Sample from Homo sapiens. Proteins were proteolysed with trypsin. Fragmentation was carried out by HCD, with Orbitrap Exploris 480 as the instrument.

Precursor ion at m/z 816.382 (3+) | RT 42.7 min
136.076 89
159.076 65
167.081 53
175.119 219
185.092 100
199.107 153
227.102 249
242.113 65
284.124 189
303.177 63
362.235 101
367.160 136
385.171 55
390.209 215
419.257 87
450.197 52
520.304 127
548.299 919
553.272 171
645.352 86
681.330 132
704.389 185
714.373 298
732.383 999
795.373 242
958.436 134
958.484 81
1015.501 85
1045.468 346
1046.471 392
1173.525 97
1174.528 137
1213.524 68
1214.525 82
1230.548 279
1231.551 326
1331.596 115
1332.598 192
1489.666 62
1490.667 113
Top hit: (+304.21)-GGEPSPEGTTGQSYNQYSQR
Chance of being right: 0.99
Chemical formula: C96[13C]7H156N28[15N]2O39
Backbone bonds with an ion: 18 of 19
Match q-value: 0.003
Protein match: Fibronectin (FN1, P02751)
Residues: 2428-2447
Precursor neutral mass: 2446.124 Da
Ions assigned:
136.076 89 immonium Y
159.076 65 internal GT
167.081 53 internal PS-H2O
175.119 219 y1+
185.092 100 internal PS
199.107 153 internal EP-CO
227.102 249 internal EP
242.113 65 unassigned
284.124 189 internal GEP
303.177 63 y2+
362.235 101 b1+
367.160 136 unassigned
385.171 55 internal PEGT
390.209 215 y3+
419.257 87 b2+
450.197 52 unassigned
520.304 127 a3+
548.299 919 b3+
553.272 171 y4+
645.352 86 b4+
681.330 132 y5+
704.389 185 a5+
714.373 298 b5-H2O+
732.383 999 b5+
795.373 242 y6+
958.436 134 y7+
958.484 81 b7+
1015.501 85 b8+
1045.468 346 y8+
1046.471 392 y8+ iso1
1173.525 97 y9+
1174.528 137 y9+ iso1
1213.524 68 y10-NH3+
1214.525 82 y10-NH3+ iso1
1230.548 279 y10+
1231.551 326 y10+ iso1
1331.596 115 y11+
1332.598 192 unassigned
1489.666 62 y13+
1490.667 113 unassigned